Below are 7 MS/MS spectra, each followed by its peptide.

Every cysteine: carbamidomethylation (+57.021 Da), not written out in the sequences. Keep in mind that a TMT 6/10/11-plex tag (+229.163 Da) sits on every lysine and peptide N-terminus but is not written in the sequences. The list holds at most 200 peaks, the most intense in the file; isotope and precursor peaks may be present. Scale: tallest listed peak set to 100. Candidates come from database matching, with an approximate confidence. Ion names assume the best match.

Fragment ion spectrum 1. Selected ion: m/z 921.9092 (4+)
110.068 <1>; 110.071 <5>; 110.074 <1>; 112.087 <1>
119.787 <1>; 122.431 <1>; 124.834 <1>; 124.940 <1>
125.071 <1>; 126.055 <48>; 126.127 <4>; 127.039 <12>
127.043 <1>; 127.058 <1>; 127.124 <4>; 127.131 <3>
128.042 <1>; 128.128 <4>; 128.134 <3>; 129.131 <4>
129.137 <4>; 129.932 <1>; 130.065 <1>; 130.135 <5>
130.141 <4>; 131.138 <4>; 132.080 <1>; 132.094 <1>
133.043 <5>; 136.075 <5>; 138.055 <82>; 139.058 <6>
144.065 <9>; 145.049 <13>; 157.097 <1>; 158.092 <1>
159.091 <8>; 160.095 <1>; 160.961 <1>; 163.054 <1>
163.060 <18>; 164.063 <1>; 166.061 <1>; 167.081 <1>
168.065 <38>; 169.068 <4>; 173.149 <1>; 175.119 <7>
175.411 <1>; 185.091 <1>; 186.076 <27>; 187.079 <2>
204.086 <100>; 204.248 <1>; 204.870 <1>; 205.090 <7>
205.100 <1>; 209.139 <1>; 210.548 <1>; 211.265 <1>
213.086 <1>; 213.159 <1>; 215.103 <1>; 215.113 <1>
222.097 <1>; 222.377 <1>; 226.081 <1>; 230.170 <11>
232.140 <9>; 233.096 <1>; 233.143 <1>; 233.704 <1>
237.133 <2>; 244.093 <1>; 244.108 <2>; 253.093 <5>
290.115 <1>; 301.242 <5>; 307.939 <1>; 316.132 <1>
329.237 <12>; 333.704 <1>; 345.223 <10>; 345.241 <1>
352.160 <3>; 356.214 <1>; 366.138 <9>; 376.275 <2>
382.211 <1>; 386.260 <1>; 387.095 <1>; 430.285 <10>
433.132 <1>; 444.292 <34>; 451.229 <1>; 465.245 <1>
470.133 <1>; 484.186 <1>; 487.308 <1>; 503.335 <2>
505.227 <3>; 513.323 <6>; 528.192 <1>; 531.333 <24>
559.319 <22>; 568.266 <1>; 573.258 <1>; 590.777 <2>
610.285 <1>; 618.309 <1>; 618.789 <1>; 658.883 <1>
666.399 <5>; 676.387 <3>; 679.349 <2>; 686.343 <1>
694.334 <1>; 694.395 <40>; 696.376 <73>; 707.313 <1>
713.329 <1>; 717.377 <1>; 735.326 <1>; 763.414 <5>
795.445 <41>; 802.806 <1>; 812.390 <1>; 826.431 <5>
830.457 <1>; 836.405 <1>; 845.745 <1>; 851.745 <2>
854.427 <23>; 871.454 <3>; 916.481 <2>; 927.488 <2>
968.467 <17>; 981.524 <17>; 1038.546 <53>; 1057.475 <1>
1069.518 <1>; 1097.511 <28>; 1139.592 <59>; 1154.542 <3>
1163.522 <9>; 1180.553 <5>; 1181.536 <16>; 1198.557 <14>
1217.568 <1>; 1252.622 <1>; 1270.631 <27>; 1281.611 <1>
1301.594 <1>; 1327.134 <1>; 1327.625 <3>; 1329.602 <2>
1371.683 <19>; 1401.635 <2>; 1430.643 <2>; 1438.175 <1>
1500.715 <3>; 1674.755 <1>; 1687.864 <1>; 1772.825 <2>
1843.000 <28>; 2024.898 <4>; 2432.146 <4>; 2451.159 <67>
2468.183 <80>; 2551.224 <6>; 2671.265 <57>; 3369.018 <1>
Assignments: H immonium = 110.071; R-NH3 immonium = 112.087; reporter ion = 126.127; reporter ion = 127.124; reporter ion = 127.131; reporter ion = 128.128; reporter ion = 128.134; reporter ion = 129.131; reporter ion = 129.137; reporter ion = 130.135; reporter ion = 130.141; reporter ion = 131.138; C(cam) immonium = 133.043; Y immonium = 136.075; ox HexNAc fragment = 138.055; ox HexNAc fragment isotope = 139.058; ox HexNAc fragment = 144.065; W immonium = 159.091; W immonium isotope = 160.095; ox HexNAc-2H2O = 168.065; ox HexNAc-2H2O isotope = 169.068; y1 = 175.119; ox HexNAc-H2O = 186.076; ox HexNAc-H2O isotope = 187.079; ox HexNAc = 204.086; ox HexNAc isotope = 205.090; int. TM-CO = 205.100; int. VH-CO = 209.139; int. VL = 213.159; int. DV = 215.103; y2-NH3 = 215.113; int. NE-H2O = 226.081; whole tag = 230.170; y2 = 232.140; int. TM = 233.096; y2 isotope = 233.143; int. VH = 237.133; int. NE = 244.093; int. GW = 244.108; int. HD = 253.093; int. MTG = 290.115; a1 = 301.242; b1 = 329.237; y3 = 345.223; int. VHD = 352.160; ox HexHexNAc = 366.138; b2 = 430.285; y4 = 444.292; int. VHDV = 451.229; int. HDVL = 465.245; a3 = 503.335; b3-H2O = 513.323; ox Hex2HexNAc = 528.192; b3 = 531.333; y5 = 559.319; a4 = 666.399; b4-H2O = 676.387; y6-NH3 = 679.349; b4 = 694.395; y6 = 696.376; y7 = 795.445; a5 = 826.431; b5 = 854.427; b6 = 968.467; y8 = 981.524; y9 = 1038.546; a7 = 1069.518; b7 = 1097.511; y10 = 1139.592; b8-H2O = 1180.553; b8-NH3 = 1181.536; b8 = 1198.557; y11 = 1270.631; b9 = 1329.602; y12 = 1371.683; b10 = 1430.643; y13 = 1500.715; b13 = 1772.825; b15 = 2024.898; Y0 = 2468.183; Y1 = 2671.265
Best hit: VTTYCN[Glycan:HexNAc2Hex5]ETMTGWVHDVLGR, 90%
Matched intensity: 80%
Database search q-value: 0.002

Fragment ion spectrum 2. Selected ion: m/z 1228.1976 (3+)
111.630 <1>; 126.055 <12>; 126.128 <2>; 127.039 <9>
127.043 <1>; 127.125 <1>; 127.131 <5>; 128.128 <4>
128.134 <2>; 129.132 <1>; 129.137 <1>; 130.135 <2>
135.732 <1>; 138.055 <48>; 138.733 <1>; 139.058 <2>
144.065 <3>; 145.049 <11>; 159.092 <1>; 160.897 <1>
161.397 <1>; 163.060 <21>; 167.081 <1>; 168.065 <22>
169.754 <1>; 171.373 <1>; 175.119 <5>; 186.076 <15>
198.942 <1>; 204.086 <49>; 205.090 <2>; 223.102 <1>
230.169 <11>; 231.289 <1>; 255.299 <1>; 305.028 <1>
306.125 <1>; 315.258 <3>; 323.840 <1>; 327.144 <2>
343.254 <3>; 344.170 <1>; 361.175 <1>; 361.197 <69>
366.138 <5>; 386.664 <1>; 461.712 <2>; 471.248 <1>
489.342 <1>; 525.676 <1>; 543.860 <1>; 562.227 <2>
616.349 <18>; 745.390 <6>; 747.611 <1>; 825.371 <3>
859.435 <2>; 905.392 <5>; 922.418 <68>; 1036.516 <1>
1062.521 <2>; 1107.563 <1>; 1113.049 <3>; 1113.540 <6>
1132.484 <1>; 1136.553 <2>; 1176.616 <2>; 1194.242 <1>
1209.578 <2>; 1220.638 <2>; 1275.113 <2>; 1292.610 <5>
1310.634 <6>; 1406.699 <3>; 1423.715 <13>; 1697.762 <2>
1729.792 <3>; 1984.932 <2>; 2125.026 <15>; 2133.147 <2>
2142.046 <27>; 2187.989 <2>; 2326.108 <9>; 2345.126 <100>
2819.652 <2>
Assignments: reporter ion = 126.128; reporter ion = 127.125; reporter ion = 127.131; reporter ion = 128.128; reporter ion = 128.134; reporter ion = 129.132; reporter ion = 129.137; reporter ion = 130.135; ox HexNAc fragment = 138.055; ox HexNAc fragment isotope = 139.058; ox HexNAc fragment = 144.065; ox HexNAc-2H2O = 168.065; y1 = 175.119; ox HexNAc-H2O = 186.076; ox HexNAc = 204.086; ox HexNAc isotope = 205.090; whole tag = 230.169; a1 = 315.258; b1 = 343.254; y2-NH3 = 344.170; y2 = 361.197; ox HexHexNAc = 366.138; y6++ = 461.712; int. PYWD = 562.227; b4 = 616.349; b5 = 745.390; y5 = 825.371; b6 = 859.435; y6-NH3 = 905.392; y6 = 922.418; b8 = 1107.563; y8 = 1136.553; b9 = 1220.638; Y0 = 2142.046; Y1 = 2345.126
Best hit: LTGDEN[Glycan:HexNAc2Hex7]FTIPYWDWR, 90%
Matched intensity: 75%
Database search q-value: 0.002

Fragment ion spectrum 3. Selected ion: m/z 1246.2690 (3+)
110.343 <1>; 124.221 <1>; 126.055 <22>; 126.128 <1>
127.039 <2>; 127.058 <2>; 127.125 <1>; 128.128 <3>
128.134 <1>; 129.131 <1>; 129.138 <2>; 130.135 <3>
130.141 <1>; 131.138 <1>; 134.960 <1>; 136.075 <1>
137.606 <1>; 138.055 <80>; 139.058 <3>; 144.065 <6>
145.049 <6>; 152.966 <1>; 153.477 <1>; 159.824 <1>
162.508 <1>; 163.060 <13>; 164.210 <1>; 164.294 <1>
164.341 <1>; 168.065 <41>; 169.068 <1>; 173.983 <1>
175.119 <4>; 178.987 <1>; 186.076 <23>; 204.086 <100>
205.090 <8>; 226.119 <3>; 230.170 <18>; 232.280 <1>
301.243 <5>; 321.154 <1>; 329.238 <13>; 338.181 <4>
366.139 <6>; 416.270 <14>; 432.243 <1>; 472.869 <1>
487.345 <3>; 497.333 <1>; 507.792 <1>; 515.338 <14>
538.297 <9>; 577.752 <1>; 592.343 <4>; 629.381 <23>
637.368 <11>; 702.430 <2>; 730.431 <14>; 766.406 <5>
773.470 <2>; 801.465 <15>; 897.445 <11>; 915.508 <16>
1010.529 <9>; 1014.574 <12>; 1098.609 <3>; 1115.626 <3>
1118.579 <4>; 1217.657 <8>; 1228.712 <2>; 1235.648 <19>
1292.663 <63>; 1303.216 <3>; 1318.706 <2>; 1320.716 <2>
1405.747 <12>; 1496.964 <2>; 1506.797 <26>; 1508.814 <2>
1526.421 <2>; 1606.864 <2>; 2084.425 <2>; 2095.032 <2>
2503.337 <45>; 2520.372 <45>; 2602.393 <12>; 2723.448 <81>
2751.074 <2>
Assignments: reporter ion = 126.128; reporter ion = 127.125; reporter ion = 128.128; reporter ion = 128.134; reporter ion = 129.131; reporter ion = 129.138; reporter ion = 130.135; reporter ion = 130.141; reporter ion = 131.138; ox HexNAc fragment = 138.055; ox HexNAc fragment isotope = 139.058; ox HexNAc fragment = 144.065; ox HexNAc-2H2O = 168.065; ox HexNAc-2H2O isotope = 169.068; y1 = 175.119; ox HexNAc-H2O = 186.076; ox HexNAc = 204.086; ox HexNAc isotope = 205.090; int. PQ = 226.119; whole tag = 230.170; a1 = 301.243; y2-NH3 = 321.154; b1 = 329.238; y2 = 338.181; ox HexHexNAc = 366.139; b2 = 416.270; a3 = 487.345; b3 = 515.338; y4 = 538.297; b4 = 629.381; y5 = 637.368; a5 = 702.430; b5 = 730.431; y6 = 766.406; a6 = 773.470; b6 = 801.465; y7 = 897.445; b7 = 915.508; y8 = 1010.529; b8 = 1014.574; b9 = 1115.626; b10 = 1228.712; y10 = 1235.648; y11 = 1292.663; y12 = 1405.747; y13 = 1506.797; Y0 = 2520.372; Y1 = 2723.448
Best hit: VSVNTAN[Glycan:HexNAc2Hex5]VTLGPQLMEVTVYR, 90%
Matched intensity: 82%
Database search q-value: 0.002

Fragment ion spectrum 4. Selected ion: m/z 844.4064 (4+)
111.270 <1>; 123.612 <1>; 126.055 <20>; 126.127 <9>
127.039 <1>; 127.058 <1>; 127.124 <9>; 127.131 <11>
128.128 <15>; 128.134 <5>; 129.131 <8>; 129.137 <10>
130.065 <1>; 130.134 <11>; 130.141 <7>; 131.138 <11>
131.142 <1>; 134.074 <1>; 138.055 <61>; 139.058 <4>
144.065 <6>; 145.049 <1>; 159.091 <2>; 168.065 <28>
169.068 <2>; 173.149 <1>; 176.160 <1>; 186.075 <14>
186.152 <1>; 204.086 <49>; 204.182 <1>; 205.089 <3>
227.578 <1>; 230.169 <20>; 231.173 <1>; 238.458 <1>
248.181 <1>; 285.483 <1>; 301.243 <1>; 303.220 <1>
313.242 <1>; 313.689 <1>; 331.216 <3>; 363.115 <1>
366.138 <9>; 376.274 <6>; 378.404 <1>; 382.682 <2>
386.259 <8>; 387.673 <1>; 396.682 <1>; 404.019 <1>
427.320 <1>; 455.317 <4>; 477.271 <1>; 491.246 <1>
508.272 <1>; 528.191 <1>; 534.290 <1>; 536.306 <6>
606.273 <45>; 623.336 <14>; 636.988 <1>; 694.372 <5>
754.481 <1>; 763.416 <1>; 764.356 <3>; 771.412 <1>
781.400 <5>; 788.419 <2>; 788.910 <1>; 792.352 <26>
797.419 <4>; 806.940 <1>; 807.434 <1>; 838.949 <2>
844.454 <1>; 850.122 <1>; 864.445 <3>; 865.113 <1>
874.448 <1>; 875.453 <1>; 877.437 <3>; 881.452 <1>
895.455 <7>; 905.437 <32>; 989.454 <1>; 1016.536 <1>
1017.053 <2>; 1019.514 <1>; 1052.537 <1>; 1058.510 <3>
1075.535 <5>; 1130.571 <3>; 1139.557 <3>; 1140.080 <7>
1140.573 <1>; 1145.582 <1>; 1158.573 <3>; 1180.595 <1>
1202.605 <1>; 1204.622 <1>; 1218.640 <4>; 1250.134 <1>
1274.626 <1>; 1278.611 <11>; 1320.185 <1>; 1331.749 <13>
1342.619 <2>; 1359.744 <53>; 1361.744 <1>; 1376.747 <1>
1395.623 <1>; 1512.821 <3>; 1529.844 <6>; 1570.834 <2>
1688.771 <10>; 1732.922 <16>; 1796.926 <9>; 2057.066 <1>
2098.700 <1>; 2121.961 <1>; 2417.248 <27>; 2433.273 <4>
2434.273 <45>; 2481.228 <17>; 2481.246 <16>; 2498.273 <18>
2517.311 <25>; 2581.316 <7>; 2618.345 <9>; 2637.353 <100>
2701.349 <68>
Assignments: reporter ion = 126.127; reporter ion = 127.124; reporter ion = 127.131; reporter ion = 128.128; reporter ion = 128.134; reporter ion = 129.131; reporter ion = 129.137; reporter ion = 130.134; reporter ion = 130.141; reporter ion = 131.138; reporter ion = 131.142; ox HexNAc fragment = 138.055; ox HexNAc fragment isotope = 139.058; ox HexNAc fragment = 144.065; W immonium = 159.091; ox HexNAc-2H2O = 168.065; ox HexNAc-2H2O isotope = 169.068; ox HexNAc-H2O = 186.075; ox HexNAc = 204.086; ox HexNAc isotope = 205.089; whole tag = 230.169; whole tag isotope = 231.173; b1 = 331.216; ox HexHexNAc = 366.138; y1 = 376.274; int. PK-CO = 427.320; int. PK = 455.317; b2 = 491.246; ox Hex2HexNAc = 528.191; y2 = 536.306; b3 = 606.273; y3 = 623.336; y4 = 694.372; int. WLPK = 754.481; a4 = 764.356; y5 = 781.400; y10-H2O++ = 788.419; y10-NH3++ = 788.910; b4 = 792.352; y10++ = 797.419; y6-CH4SO = 864.445; a5 = 877.437; b5 = 905.437; y14-H2O++ = 1075.535; a7 = 1331.749; b7 = 1359.744; y10-CH4SO = 1529.844; b9 = 1570.834; Y0 = 2498.273; Y1 = 2701.349
Best hit: TCDWLPKPNM[Oxidation]SASCK carrying about 876 Da of N-glycan of unsettled composition, 90%

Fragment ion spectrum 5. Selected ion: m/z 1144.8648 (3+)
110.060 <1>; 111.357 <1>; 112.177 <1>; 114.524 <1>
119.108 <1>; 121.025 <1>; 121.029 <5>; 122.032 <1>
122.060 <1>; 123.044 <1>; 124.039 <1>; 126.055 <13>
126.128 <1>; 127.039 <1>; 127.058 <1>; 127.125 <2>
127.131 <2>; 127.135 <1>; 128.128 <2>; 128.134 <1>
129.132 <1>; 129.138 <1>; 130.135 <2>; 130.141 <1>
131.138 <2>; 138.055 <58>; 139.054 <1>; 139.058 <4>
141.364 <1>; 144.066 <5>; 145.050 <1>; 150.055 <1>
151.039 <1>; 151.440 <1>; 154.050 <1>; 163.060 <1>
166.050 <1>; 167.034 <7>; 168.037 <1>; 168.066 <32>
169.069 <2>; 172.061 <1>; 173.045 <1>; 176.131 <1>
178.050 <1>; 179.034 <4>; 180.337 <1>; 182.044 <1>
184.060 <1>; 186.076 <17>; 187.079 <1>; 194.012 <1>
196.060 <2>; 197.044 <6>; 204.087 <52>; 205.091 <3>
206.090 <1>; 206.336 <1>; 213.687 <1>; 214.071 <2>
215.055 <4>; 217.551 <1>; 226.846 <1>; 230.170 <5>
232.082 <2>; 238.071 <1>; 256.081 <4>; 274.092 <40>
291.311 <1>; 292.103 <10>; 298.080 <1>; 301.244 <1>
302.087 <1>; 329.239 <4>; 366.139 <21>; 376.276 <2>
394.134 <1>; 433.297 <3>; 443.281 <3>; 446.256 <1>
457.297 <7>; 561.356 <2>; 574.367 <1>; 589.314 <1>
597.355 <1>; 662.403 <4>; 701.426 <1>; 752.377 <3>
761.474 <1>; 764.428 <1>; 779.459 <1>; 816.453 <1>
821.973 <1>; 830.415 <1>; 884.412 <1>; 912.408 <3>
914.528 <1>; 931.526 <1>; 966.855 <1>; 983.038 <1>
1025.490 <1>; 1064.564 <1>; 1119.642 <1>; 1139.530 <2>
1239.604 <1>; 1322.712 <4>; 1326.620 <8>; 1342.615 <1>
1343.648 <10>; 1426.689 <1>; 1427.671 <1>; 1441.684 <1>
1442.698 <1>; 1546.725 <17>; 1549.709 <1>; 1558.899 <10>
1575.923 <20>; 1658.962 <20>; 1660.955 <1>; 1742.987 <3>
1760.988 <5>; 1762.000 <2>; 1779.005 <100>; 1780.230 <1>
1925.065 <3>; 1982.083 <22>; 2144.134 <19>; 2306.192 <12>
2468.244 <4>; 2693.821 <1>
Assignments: reporter ion = 126.128; reporter ion = 127.125; reporter ion = 127.131; reporter ion = 127.135; reporter ion = 128.128; reporter ion = 128.134; reporter ion = 129.132; reporter ion = 129.138; reporter ion = 130.135; reporter ion = 130.141; reporter ion = 131.138; ox HexNAc fragment = 138.055; ox HexNAc fragment isotope = 139.058; ox HexNAc fragment = 144.066; ox HexNAc-2H2O = 168.066; ox HexNAc-2H2O isotope = 169.069; ox HexNAc-H2O = 186.076; ox HexNAc-H2O isotope = 187.079; ox HexNAc = 204.087; ox HexNAc isotope = 205.091; whole tag = 230.170; ox NeuAc-H2O = 274.092; ox NeuAc = 292.103; b1 = 329.239; ox HexHexNAc = 366.139; y1 = 376.276; y2 = 433.297; b2 = 457.297; y3 = 561.356; y4 = 662.403; Y0 = 1575.923; Y1 = 1779.005; Y1+Fuc = 1925.065; Y2 = 1982.083; Y3 = 2144.134; Y4 = 2306.192; Y5 = 2468.244
Best hit: VQPFN[Glycan:HexNAc3Hex5Fuc1NeuAc1]VTQGK, 90%
Matched intensity: 74%
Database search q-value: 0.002

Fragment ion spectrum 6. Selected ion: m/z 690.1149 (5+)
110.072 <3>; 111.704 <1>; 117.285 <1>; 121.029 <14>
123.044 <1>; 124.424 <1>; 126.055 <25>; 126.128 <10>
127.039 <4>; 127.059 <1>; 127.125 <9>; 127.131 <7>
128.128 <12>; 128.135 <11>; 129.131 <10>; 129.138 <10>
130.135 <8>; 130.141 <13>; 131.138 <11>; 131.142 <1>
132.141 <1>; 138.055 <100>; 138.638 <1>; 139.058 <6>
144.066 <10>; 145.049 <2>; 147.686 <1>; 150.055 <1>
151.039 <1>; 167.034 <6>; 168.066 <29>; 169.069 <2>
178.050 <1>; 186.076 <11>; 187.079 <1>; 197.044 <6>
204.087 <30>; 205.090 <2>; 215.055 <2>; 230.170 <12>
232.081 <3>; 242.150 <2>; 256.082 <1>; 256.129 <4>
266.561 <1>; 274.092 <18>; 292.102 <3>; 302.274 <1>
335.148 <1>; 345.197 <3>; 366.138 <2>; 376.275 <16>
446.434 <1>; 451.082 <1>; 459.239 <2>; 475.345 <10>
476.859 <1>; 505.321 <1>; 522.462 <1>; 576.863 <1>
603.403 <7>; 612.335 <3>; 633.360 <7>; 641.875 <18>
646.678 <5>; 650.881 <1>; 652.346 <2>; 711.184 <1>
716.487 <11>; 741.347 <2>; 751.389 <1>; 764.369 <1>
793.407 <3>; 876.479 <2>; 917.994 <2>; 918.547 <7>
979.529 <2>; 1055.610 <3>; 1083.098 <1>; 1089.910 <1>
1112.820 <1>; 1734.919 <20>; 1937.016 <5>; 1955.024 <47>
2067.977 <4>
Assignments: H immonium = 110.072; reporter ion = 126.128; reporter ion = 127.125; reporter ion = 127.131; reporter ion = 128.128; reporter ion = 128.135; reporter ion = 129.131; reporter ion = 129.138; reporter ion = 130.135; reporter ion = 130.141; reporter ion = 131.138; reporter ion = 131.142; reporter ion isotope = 132.141; ox HexNAc fragment = 138.055; ox HexNAc fragment isotope = 139.058; ox HexNAc fragment = 144.066; ox HexNAc-2H2O = 168.066; ox HexNAc-2H2O isotope = 169.069; ox HexNAc-H2O = 186.076; ox HexNAc-H2O isotope = 187.079; ox HexNAc = 204.087; ox HexNAc isotope = 205.090; whole tag = 230.170; int. IQ = 242.150; ox NeuAc-H2O = 274.092; ox NeuAc = 292.102; b1 = 345.197; ox HexHexNAc = 366.138; y1 = 376.275; b2 = 459.239; y2 = 475.345; y3 = 603.403; Y1+++ = 652.346; y4 = 716.487; Y0++ = 876.479; y6 = 918.547; y7 = 1055.610; Y1 = 1955.024
Best hit: DNHTHSDIQVK with an N-glycan of about 1695 Da, composition not settled, 90%

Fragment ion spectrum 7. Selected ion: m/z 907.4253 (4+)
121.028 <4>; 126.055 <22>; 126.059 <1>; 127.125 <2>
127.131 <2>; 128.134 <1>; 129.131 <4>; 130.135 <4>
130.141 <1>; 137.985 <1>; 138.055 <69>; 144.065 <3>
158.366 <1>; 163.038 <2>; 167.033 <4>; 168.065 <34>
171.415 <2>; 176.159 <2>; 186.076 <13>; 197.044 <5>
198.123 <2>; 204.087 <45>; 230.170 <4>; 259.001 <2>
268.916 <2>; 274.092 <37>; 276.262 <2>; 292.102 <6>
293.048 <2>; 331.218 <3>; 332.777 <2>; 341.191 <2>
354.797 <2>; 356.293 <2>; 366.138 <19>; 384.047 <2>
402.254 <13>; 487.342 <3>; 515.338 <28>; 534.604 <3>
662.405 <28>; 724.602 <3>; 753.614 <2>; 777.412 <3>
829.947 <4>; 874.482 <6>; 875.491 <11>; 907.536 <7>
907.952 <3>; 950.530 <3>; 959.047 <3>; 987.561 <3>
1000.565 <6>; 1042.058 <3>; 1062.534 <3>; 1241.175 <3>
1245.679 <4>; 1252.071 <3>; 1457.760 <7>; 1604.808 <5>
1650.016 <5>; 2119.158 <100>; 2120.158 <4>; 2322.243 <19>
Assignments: reporter ion = 127.125; reporter ion = 127.131; reporter ion = 128.134; reporter ion = 129.131; reporter ion = 130.135; reporter ion = 130.141; ox HexNAc fragment = 138.055; ox HexNAc fragment = 144.065; ox HexNAc-2H2O = 168.065; ox HexNAc-H2O = 186.076; ox HexNAc = 204.087; whole tag = 230.170; ox NeuAc-H2O = 274.092; ox NeuAc = 292.102; b1 = 331.218; ox HexHexNAc = 366.138; b2 = 402.254; a3 = 487.342; b3 = 515.338; b4 = 662.405; b6 = 874.482; b7 = 987.561; Y1 = 2119.158; Y1 isotope = 2120.158; Y2 = 2322.243
Best hit: TALFPDLLAQGN[Glycan:HexNAc3Hex5NeuAc1]ASLR, 90%
Matched intensity: 76%
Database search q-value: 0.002

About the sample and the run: Taxonomy: Homo sapiens. The proteins underwent trypsin digestion. The experiment used Q Exactive as its mass spectrometer. These are deconvoluted peaks, so an ion of higher charge, the precursor included, can appear at its 1+ m/z.